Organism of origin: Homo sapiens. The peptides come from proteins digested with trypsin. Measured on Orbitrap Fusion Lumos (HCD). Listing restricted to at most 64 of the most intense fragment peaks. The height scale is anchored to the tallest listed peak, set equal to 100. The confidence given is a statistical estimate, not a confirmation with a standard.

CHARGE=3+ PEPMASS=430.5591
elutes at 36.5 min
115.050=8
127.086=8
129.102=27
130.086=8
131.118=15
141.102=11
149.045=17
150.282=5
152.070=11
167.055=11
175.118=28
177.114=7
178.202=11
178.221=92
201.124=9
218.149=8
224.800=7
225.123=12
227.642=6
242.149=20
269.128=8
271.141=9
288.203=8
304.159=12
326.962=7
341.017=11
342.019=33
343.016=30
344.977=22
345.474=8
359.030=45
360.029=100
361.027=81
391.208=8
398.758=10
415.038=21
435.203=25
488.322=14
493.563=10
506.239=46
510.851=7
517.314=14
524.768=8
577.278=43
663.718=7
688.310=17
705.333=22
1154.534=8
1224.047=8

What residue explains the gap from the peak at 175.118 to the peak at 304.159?
That is a gap of 129.041, so it matches glutamate (E) (residue mass 129.043).

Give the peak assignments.
175.118 y1, 304.159 y2, 435.203 y3, 506.239 y4, 577.278 y5, 705.333 y6, 524.768 y8^2+, 242.149 b2, 688.310 y6-17, 225.123 b2-17, 271.141 internal-QAA

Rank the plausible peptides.
  LQTK(+114.04)QAAMER | almost certain

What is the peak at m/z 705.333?
The peak at m/z 705.333 belongs to y6, i.e. the last 6 residues (QAAMER), charge 1+.

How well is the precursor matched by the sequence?
The computed m/z is 430.5592; the error is therefore -0.2 ppm.